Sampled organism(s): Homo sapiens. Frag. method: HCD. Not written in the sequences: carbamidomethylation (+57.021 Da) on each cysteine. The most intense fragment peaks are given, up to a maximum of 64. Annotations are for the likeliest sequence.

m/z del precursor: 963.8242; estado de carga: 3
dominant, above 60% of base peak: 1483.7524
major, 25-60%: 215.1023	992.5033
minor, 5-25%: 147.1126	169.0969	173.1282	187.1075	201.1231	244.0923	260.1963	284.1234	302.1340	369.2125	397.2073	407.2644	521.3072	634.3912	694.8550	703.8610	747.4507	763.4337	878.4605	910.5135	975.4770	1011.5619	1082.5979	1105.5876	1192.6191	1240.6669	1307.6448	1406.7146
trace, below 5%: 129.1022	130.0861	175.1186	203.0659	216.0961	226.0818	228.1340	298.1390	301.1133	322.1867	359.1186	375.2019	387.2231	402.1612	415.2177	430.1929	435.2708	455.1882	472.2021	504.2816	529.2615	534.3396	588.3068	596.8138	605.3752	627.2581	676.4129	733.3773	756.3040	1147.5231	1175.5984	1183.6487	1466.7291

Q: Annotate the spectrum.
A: 175.12 y1 +R | 322.19 y2 +F | 435.27 y3 +L | 534.34 y4 +V | 605.38 y5 +A | 676.41 y6 +A | 747.45 y7 +A | 910.51 y8 +Y | 1011.56 y9 +T | 1082.60 y10 +A | 1183.65 y11 +T | 1240.67 y12 +G | 1483.75 y14 +NE | 1175.60 y21^2+ | 1406.71 b13 | 703.86 b13^2+ | 1466.73 y14-17 | 733.38 y14-18^2+ | 694.86 b13-18^2+ | 301.11 internal NEG | 369.21 internal SAPL | 402.16 internal NEGT

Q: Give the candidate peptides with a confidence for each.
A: (carb)-GASAPLMELLHSRNEGTATYAAAVLFR
Assignment confidence: confident

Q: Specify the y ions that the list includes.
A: y1, y2, y3, y4, y5, y6, y7, y8, y9, y10, y11, y12, y14 and y21.

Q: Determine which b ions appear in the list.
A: b13.